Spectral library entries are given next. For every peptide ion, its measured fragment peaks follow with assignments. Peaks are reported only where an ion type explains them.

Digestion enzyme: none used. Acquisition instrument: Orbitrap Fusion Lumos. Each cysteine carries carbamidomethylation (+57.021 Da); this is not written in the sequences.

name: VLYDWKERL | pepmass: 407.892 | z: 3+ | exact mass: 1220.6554
MZ|abundance|ion
132.101|0.01|y1+
136.075|0.70|immonium Y
159.091|0.18|immonium W
185.164|0.18|a2+
213.159|0.04|b2+
249.159|1.00|internal LY-CO
251.101|0.05|internal YD-CO
277.153|0.26|internal LY
279.097|0.05|internal YD
288.202|0.05|y2+
392.181|0.04|internal LYD
414.244|0.01|internal KER
415.215|0.02|y6-NH3++
417.244|0.18|y3+
496.253|0.01|y7-H2O++
528.312|0.02|y4-NH3+
545.339|0.36|y4+
714.391|0.09|y5-NH3+
731.417|0.67|y5+
828.436|0.02|y6-H2O+
829.421|0.04|y6-NH3+
846.443|0.82|y6+
1009.505|0.56|y7+
1122.591|0.09|y8+
Assignment confidence: 99%

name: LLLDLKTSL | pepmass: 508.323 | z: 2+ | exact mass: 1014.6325
MZ|abundance|ion
132.101|0.04|y1+
199.180|1.00|a2+
201.122|0.04|y2-H2O+
219.133|0.03|y2+
227.175|0.42|b2+
229.118|0.06|internal LD
230.150|0.02|internal KT
242.185|0.13|internal LK
340.258|0.03|b3+
342.201|0.11|internal LLD
357.212|0.04|internal DLK
430.264|0.03|y4-H2O+
448.275|0.19|y4+
455.284|0.07|b4+
458.260|0.06|internal DLKT
470.295|0.09|internal LDLK
543.350|0.04|y5-H2O+
561.358|0.34|y5+
658.377|0.09|y6-H2O+
676.385|0.46|y6+
771.457|0.14|y7-H2O+
789.469|0.91|y7+
902.553|0.21|y8+
Assignment confidence: 99%

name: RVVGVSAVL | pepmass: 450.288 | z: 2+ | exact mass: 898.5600
MZ|abundance|ion
132.102|0.11|y1+
231.169|0.06|y2+
355.244|0.01|b3+
412.265|0.05|b4+
483.338|0.04|a5+
511.333|0.06|b5+
570.372|0.01|a6+
580.354|0.40|b6-H2O+
598.365|0.22|b6+
641.407|0.36|a7+
651.390|0.08|b7-H2O+
669.402|1.00|b7+
740.475|0.29|a8+
768.470|0.30|b8+
Assignment confidence: 99%

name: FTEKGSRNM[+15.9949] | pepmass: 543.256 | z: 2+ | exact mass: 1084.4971
MZ|abundance|ion
120.080|0.05|immonium F
221.128|0.08|a2+
231.112|0.07|b2-H2O+
249.122|0.04|b2+
360.154|0.04|b3-H2O+
516.251|0.07|y5-CH4SO+
523.227|0.03|y4+
562.238|0.02|y5-H2O+
580.249|0.27|y5+
644.346|0.05|y6-CH4SO+
708.344|0.23|y6+
773.387|0.07|y7-CH4SO+
819.375|0.09|y7-H2O+
837.386|0.24|y7+
874.431|0.06|y8-CH4SO+
920.414|0.03|y8-H2O+
938.431|0.24|y8+
1085.500|1.00|prec+
Assignment confidence: 99%